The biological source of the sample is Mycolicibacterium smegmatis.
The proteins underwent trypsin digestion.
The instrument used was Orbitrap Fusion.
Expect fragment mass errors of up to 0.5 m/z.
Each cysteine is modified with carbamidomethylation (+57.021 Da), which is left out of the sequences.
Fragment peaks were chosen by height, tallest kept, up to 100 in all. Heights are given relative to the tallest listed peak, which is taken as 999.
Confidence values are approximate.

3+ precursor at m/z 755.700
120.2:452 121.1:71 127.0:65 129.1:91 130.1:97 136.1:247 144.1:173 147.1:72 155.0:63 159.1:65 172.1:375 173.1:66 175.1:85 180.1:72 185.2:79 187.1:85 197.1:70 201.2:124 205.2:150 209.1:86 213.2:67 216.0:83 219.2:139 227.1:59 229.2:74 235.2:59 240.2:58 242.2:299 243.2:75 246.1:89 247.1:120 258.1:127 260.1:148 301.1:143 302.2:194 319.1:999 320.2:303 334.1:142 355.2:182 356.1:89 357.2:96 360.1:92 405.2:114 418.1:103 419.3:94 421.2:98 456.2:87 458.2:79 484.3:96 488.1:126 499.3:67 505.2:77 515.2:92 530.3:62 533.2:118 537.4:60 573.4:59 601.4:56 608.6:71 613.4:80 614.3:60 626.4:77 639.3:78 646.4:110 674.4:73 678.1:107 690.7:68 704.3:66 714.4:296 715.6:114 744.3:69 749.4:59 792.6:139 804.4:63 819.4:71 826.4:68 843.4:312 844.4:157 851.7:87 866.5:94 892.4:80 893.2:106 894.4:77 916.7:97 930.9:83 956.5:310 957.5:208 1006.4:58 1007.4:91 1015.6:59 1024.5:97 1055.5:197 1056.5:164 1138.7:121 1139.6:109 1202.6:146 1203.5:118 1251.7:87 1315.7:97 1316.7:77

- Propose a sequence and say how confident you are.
  NGFVFGEAGALM[Oxidation]VIETEEHAK
Estimated confidence: 99%

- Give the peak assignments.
  147.1 is y1+, 355.2 is y3+, 484.3 is y4+, 613.4 is y5+, 714.4 is y6+, 843.4 is y7+, 956.5 is y8+, 1055.5 is y9+, 1202.6 is y10+, 1315.7 is y11+, 172.1 is b2+, 319.1 is b3+, 418.1 is b4+, 1024.5 is b19++, 129.1 is y1-H2O+, 130.1 is y1-NH3+, 201.2 is y2-NH3+, 155.0 is b2-NH3+, 301.1 is b3-H2O+, 302.2 is b3-NH3+, 804.4 is b8-H2O+, 646.4 is b13-H2O++, 1015.6 is b19-H2O++, 144.1 is a2+, 120.2 is imm. F, 715.6 is y6+ M+1, 844.4 is y7+ M+1, 957.5 is y8+ M+1, 1056.5 is y9+ M+1, 1203.5 is y10+ M+1, 1316.7 is y11+ M+1